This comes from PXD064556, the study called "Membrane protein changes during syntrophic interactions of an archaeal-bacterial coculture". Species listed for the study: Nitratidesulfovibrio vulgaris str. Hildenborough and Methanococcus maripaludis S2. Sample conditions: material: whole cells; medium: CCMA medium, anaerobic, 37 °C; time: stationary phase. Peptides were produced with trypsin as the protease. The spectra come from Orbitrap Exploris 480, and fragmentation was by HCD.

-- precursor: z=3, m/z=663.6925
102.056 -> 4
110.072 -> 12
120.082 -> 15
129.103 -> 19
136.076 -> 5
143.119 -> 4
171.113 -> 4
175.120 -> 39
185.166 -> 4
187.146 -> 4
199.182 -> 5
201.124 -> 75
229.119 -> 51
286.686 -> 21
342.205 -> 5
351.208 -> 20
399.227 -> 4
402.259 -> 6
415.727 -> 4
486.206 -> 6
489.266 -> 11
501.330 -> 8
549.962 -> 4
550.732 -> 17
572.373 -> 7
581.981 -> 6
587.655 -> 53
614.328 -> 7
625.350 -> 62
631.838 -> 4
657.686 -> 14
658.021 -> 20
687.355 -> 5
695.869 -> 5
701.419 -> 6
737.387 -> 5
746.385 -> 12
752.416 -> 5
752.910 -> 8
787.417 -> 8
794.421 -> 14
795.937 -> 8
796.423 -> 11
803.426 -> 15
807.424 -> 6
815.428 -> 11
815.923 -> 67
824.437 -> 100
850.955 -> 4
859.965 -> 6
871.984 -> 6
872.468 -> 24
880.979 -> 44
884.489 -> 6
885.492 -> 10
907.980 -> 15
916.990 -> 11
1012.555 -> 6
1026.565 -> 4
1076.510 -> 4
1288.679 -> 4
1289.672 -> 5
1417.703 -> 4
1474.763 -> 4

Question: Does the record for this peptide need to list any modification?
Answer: Nope.

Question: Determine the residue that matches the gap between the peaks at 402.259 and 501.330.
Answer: Taking the difference yields 99.071, in agreement with valine (V), residue mass 99.068.

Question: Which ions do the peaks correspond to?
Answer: imm E 102.056 | imm F 120.082 | int(IG-28) 143.119 | int(IG) 171.113 | y1 175.120 | a2 201.124 | b2 229.119 | y5^2 286.686 | b3 342.205 | y6^2 351.208 | b4 399.227 | y3 402.259 | y7^2 415.727 | y8^2 489.266 | y4 501.330 | y14^3 549.962 | y5 572.373 | y15^3 587.655 | y16^3 625.350 | y10^2 631.838 | parent-18^3 657.686 | parent-17^3 658.021 | y11-17^2 687.355 | y11^2 695.869 | y6 701.419 | y12^2 752.416 | y13-17^2 787.417 | b14^2 794.421 | y13^2 795.937 | y14-18^2 815.428 | y14-17^2 815.923 | y14^2 824.437 | y15-18^2 871.984 | y15-17^2 872.468 | y15^2 880.979 | b16^2 907.980 | b9 1012.555 | b11 1288.679 | b11 M+1 1289.672 | b12 1417.703

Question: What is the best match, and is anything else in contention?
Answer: DLIGSLQREFEEAVARR (firm, 99%)